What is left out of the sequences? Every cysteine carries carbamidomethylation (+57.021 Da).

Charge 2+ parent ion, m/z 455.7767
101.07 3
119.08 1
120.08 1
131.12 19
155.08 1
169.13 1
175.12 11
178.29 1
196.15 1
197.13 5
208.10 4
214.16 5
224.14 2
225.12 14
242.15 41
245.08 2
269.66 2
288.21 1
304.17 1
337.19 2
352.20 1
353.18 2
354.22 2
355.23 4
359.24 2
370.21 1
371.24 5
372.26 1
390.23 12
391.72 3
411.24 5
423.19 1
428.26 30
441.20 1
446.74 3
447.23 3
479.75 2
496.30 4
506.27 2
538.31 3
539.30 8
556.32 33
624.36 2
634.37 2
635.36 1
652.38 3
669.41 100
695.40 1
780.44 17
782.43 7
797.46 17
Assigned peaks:
ion	m/z
imm Q	101.07
internal GP	155.08
internal PV-28	169.13
y1	175.12
internal PV	197.13
a2	214.16
b2-18	224.14
b2-17	225.12
b2	242.15
y3-17	354.22
b3	355.23
internal QLQ	370.21
y3	371.24
y4-17	411.24
y4	428.26
y5-17	539.30
y5	556.32
y6-17	652.38
y6	669.41
y7-17	780.44
y7	797.46
Proposed peptides:
1. IQLQGPVR, firm, 99%
Intensity explained: 77% | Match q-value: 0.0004 | Protein match: TATA box-binding protein-associated factor RNA polymerase I subunit C (TAF1C, Q15572) | Location: 262-269 | Species: Homo sapiens | Measured neutral mass: 909.539 Da | Order taken from the database: P6-V7

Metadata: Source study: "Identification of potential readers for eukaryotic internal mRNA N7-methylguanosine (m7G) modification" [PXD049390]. Origin (species): Homo sapiens. Streptavidin bead pull-downs eluted in LDS buffer, short SDS-PAGE cut into 10 bands, in-gel trypsin digestion; nanoLC-MS/MS (NanoAcquity, Luna C18) on Orbitrap Fusion Lumos, data-dependent acquisition. The sample: strain: HepG2; material: cell lysate; extract: biotinylated RNA probe streptavidin pull-down; fraction: gel band 03. Digest: trypsin. The mass spectrometer used for acquisition was Orbitrap Fusion Lumos.